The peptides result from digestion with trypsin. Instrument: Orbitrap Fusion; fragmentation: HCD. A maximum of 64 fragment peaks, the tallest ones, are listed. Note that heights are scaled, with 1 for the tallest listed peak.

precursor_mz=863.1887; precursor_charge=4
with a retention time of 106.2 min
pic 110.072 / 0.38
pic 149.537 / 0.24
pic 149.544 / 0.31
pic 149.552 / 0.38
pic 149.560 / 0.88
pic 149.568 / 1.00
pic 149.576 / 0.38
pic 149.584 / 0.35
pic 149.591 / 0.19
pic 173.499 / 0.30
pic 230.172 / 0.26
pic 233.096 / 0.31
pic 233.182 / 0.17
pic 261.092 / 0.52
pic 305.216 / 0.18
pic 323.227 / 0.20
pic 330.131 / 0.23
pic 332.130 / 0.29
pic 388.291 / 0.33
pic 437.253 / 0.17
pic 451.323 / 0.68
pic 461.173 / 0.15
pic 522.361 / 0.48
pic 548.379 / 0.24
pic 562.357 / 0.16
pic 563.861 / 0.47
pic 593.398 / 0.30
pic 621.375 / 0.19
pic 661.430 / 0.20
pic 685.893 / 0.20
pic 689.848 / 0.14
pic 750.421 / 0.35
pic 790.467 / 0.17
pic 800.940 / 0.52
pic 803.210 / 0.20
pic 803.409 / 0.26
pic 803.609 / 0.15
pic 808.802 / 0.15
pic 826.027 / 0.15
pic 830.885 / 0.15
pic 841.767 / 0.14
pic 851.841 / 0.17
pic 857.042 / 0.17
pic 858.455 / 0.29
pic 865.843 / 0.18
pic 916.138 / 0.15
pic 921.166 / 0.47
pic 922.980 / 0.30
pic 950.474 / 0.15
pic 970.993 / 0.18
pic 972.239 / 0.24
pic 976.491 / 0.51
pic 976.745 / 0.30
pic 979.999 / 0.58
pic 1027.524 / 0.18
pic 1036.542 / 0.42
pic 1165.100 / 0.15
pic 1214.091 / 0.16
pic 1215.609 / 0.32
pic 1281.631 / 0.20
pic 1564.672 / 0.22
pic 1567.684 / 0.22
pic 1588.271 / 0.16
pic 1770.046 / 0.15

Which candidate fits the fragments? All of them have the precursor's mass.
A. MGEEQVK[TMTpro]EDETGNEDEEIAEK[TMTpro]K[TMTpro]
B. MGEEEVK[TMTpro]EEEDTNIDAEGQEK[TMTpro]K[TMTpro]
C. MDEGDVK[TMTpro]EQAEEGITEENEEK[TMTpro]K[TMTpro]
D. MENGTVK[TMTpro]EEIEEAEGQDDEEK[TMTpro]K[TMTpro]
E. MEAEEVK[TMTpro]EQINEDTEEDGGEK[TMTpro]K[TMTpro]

Answer: E
Ion matches (b and y): 1 for A, 1 for B, 1 for C, 3 for D and 17 for E.

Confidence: 99%
Peak annotations:
a2+ 233.096
b2+ 261.092
cleaved tag 305.216
internal EAE 330.131
b3+ 332.130
y1+ 451.323
b4+ 461.173
y5++ 563.861
y6++ 621.375
y7++ 685.893
b9++ 689.848
y8++ 750.421
internal EEVK[TMTpro] 790.467
y9++ 800.940
b11++ 803.409
y10++ 858.455
y16+++ 921.166
y11++ 922.980
y12-H2O++ 970.993
y12++ 979.999
y13++ 1036.542
y15++ 1165.100